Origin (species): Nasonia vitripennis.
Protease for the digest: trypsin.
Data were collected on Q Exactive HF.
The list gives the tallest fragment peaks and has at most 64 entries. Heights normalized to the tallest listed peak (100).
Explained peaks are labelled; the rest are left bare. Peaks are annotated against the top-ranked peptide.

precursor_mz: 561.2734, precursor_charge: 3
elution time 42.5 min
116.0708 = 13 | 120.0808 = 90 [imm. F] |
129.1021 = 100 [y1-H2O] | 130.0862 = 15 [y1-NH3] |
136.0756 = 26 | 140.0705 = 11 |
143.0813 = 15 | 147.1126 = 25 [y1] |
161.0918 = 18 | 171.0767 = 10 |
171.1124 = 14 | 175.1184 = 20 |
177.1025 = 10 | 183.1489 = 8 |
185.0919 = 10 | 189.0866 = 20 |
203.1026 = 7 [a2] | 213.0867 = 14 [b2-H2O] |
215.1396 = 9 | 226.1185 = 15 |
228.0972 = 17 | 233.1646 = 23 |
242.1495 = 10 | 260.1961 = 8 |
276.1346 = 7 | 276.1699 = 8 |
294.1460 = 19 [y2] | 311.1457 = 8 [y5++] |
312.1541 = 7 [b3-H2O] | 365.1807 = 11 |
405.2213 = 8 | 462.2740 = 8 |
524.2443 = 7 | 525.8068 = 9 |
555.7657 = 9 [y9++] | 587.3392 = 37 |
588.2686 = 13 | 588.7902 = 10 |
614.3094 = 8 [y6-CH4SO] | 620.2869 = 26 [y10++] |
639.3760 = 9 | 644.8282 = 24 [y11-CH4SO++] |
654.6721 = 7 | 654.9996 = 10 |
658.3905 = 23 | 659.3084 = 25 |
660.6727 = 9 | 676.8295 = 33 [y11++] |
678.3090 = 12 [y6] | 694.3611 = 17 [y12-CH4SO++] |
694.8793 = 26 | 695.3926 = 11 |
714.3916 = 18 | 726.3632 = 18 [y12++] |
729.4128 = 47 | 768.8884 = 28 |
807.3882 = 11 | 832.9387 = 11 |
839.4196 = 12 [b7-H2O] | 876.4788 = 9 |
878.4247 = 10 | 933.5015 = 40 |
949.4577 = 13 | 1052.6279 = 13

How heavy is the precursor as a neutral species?
Take the m/z, subtract 1.00728, multiply what remains by 3, and you get 1680.798 Da.

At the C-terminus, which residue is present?
Lysine, i.e. K.

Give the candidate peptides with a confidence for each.
1) ETVIEREFGPTEM(+15.99)K | 0.99
Looks chimeric with: STGFAAPTEIK [z=2] - 189.0866 b2, 260.1961 y2, 587.3392 y5, 729.4128 y7, 876.4788 y8, 933.5015 y9